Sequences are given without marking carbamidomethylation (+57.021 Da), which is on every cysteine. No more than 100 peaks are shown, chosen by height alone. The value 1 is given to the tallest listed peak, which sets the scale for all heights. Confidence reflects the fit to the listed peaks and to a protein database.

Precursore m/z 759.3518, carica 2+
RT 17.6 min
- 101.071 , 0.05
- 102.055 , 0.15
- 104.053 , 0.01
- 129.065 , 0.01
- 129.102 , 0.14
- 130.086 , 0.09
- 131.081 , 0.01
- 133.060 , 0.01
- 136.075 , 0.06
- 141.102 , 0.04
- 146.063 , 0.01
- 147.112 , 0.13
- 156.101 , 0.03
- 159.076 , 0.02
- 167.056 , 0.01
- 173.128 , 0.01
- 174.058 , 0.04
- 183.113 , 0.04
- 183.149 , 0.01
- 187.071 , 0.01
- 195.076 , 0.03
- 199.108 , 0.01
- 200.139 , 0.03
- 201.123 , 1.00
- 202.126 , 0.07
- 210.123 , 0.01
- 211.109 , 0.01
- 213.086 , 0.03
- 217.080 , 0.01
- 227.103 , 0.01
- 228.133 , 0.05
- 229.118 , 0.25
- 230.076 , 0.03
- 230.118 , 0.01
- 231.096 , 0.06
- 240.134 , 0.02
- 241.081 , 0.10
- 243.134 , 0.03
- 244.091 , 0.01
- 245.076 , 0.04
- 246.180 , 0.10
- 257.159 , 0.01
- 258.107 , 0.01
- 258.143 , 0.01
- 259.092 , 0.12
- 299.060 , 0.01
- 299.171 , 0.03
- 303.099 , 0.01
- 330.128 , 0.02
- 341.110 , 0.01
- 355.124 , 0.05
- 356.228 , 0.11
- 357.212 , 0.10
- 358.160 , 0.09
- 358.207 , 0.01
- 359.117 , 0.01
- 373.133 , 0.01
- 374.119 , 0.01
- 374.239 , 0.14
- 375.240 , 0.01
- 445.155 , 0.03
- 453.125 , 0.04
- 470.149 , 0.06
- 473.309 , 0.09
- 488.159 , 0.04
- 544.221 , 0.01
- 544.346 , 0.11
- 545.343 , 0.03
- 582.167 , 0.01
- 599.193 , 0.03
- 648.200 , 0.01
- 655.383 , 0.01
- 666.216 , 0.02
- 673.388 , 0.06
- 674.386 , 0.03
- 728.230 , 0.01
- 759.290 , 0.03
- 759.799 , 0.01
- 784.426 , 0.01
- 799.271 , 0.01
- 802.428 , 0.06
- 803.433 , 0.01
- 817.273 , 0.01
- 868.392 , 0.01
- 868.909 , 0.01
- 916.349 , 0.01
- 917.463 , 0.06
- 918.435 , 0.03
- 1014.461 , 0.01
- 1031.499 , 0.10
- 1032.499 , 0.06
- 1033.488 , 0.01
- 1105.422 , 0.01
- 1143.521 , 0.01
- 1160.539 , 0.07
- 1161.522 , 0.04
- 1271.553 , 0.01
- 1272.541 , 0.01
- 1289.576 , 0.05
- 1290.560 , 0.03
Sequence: DIQ(+0.98)ENDEEAVQVK (99%)
Mods: deamidation on Q3 | Formula: C62H100N16O28 | Error: -0.2 ppm | Share of listed intensity explained: 79% | Order taken from the database: D1-I2
Annotation: 201.12 a2, 229.12 b2, 102.06 imm. E, 129.10 y1-H2O, 374.24 y3, 147.11 y1, 259.09 int(Q(+0.98)E), 544.35 y5, 356.23 y3-H2O, 357.21 y3-NH3, 1031.50 y9, 241.08 int(Q(+0.98)E-H2O), 246.18 y2, 473.31 y4, 130.09 y1-NH3, 358.16 b3, 1160.54 y10, 202.13 a2 iso1, 673.39 y6, 1032.50 y9 iso1, 917.46 y8, 231.10 int(Q(+0.98)E-CO), 802.43 y7, 1289.58 y11, 228.13 int(VQ), 101.07 imm. Q, 355.12 int(Q(+0.98)EN-H2O), 245.08 int(DE), 488.16 int(Q(+0.98)END), 445.16 int(DEEA), 243.13 int(IQ(+0.98)), 299.17 int(AVQ), 230.08 int(ND), 200.14 int(VQ-CO), 674.39 y6 iso1, 330.13 int(EEA), 373.13 int(Q(+0.98)EN), 244.09 int(EN), 217.08 int(DE-CO), 374.12 int(DEE), 803.43 y7 iso1, 359.12 int(END), 1143.52 y10-NH3, 375.24 y3 iso1, 784.43 y7-H2O, 1014.46 y9-NH3, 341.11 int(END-H2O), 655.38 y6-H2O, 211.11 b2-H2O

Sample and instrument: Sample organism: Homo sapiens. Sample conditions: run type: fraction series; material: post-mortem brain tissue; clinical group: dementia; fraction: ERLIC fraction 18. The peptides come from proteins digested with trypsin. Spectra were acquired by HCD fragmentation.